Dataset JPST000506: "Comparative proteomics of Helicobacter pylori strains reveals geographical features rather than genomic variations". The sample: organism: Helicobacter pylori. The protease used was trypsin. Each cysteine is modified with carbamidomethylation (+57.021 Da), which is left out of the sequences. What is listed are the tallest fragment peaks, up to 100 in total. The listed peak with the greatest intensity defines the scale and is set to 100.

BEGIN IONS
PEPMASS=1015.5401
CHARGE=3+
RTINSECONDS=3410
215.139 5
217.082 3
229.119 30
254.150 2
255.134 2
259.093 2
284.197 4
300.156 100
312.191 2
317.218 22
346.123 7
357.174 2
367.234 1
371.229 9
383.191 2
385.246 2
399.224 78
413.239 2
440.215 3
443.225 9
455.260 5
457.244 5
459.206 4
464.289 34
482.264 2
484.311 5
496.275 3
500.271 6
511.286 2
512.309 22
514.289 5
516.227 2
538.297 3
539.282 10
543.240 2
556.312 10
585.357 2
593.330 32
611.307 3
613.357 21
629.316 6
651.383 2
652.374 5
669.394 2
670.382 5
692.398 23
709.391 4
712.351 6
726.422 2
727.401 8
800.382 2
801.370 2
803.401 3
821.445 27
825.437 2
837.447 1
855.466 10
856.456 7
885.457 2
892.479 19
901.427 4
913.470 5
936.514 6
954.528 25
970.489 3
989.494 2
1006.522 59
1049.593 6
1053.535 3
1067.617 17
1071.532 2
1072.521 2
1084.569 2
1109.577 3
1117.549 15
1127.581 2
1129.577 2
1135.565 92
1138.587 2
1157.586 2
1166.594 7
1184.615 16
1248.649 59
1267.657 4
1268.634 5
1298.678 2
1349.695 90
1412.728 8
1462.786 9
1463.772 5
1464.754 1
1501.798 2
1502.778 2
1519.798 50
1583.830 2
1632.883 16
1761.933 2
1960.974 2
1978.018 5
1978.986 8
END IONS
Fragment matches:
| m/z | ion |
|---|---|
| 215.139 | int(LT) |
| 217.082 | int(SE) |
| 229.119 | b(2) |
| 259.093 | int(EE) |
| 284.197 | int(IAV) |
| 300.156 | b(3) |
| 317.218 | y(3) |
| 346.123 | int(SEE) |
| 357.174 | int(LEN) |
| 371.229 | a(4) |
| 385.246 | int(AVLT) |
| 399.224 | b(4) |
| 413.239 | int(ELGL) |
| 459.206 | int(ISEE) |
| 464.289 | y(4) |
| 484.311 | a(5) |
| 512.309 | b(5) |
| 593.330 | y(5) |
| 613.357 | b(6) |
| 652.374 | b(7)-H2O |
| 670.382 | b(7) |
| 692.398 | y(6) |
| 709.391 | b(8)-H2O |
| 727.401 | b(8) |
| 821.445 | y(7) |
| 837.447 | b(9)-H2O |
| 855.466 | b(9) |
| 892.479 | y(8) |
| 936.514 | b(10)-H2O |
| 954.528 | b(10) |
| 1006.522 | y(9) |
| 1049.593 | b(11)-H2O |
| 1067.617 | b(11) |
| 1117.549 | y(10)-H2O |
| 1135.565 | y(10) |
| 1248.649 | y(11) |
| 1349.695 | y(12) |
| 1412.728 | b(14) |
| 1462.786 | y(13) |
| 1501.798 | y(14)-H2O |
| 1502.778 | y(14)-NH3 |
| 1519.798 | y(14) |
| 1632.883 | y(15) |
| 1761.933 | y(16) |
| 1960.974 | y(18)-NH3 |
| 1978.018 | y(18) |
Peptide: DIAVLTGGQVISEELGLTLENAEVEFLGK - near certain
Mods: none | Chemical formula: C135H222N32O47 | Monoisotopic mass: 3043.5965 Da | Mass error: +0.6 ppm | Cleavages seen: 24 of 28 | Protein: Chaperonin GroEL (groEL, A0A6F8EHP7) | Location: 290-318 | Organism: Helicobacter pylori | Observed mass: 3043.598 Da | Order not fixed by the main ion series: D1-I2, S12-E13, L27-K29